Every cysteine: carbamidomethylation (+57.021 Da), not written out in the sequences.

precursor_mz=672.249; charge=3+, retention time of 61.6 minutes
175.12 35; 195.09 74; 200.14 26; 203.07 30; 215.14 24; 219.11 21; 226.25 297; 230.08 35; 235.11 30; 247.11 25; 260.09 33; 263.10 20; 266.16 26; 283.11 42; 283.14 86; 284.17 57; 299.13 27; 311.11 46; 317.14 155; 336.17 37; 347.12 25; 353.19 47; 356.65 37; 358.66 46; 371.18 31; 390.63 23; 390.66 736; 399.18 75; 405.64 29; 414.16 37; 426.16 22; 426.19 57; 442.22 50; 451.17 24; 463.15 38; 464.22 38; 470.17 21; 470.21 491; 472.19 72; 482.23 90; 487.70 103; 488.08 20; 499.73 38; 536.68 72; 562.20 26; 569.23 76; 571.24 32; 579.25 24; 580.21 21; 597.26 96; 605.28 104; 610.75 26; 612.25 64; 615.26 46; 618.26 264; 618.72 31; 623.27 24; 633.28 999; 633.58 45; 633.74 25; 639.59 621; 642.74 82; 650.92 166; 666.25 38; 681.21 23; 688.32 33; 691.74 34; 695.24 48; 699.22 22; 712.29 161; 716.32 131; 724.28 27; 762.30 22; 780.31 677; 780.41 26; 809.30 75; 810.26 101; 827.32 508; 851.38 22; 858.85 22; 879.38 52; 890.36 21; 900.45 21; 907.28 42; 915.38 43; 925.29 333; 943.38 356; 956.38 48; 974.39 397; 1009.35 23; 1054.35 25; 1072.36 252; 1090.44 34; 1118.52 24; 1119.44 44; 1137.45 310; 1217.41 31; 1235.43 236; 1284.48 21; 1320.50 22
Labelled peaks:
284.17,y2
451.17,y3
580.21,y4
695.24,y5
810.26,y6
405.64,y6++
925.29,y7
463.15,y7++
1072.36,y8
536.68,y8++
1235.43,y9
691.74,y10++
195.09,b2
399.18,b4
470.21,b5
633.28,b6
317.14,b6++
780.31,b7
390.66,b7++
943.38,b8
472.19,b8++
1090.44,b9
1320.50,b11
266.16,y2-H2O
353.19,y3-H3PO4
482.23,y4-H3PO4
562.20,y4-H2O
597.26,y5-H3PO4
299.13,y5-H3PO4++
712.29,y6-H3PO4
356.65,y6-H3PO4++
827.32,y7-H3PO4
907.28,y7-H2O
414.16,y7-H3PO4++
974.39,y8-H3PO4
1054.35,y8-H2O
487.70,y8-H3PO4++
1137.45,y9-H3PO4
1217.41,y9-H2O
569.23,y9-H3PO4++
1284.48,y10-H3PO4
642.74,y10-H3PO4++
724.28,y11-H3PO4++
890.36,y15-H3PO4++
615.26,b6-H2O
716.32,b7-CH4SO
762.30,b7-H2O
879.38,b8-CH4SO
371.18,a4
442.22,a5
605.28,a6
915.38,a8
639.59,prec-H3PO4+++
650.92,prec-CH4SO+++
666.25,prec-H2O+++
219.11,FA internal
235.11,AY internal
263.10,FD internal
283.11,YM(ox)-CO internal
311.11,YM(ox) internal
426.16,YFD internal
What it could be:
- HGGFAYM(ox)YFDDDES(ph)HK: 99%
Molecular formula: C86H112N21O32PS
Intensity explained: 83%
Protein: Ammonium transporter 1 member 1 (AMT1-1, P54144)
Residues: 462-477

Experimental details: Organism: Arabidopsis thaliana. The sample: strain: Col-0; genotype: wild type; material: root; treatment: abscisic acid (ABA); dose: 50 µM; time: 0 min; extract: phosphopeptide enrichment (HAMMOC). Digestion was done with trypsin. MS/MS on Q Exactive, fragmentation by HCD.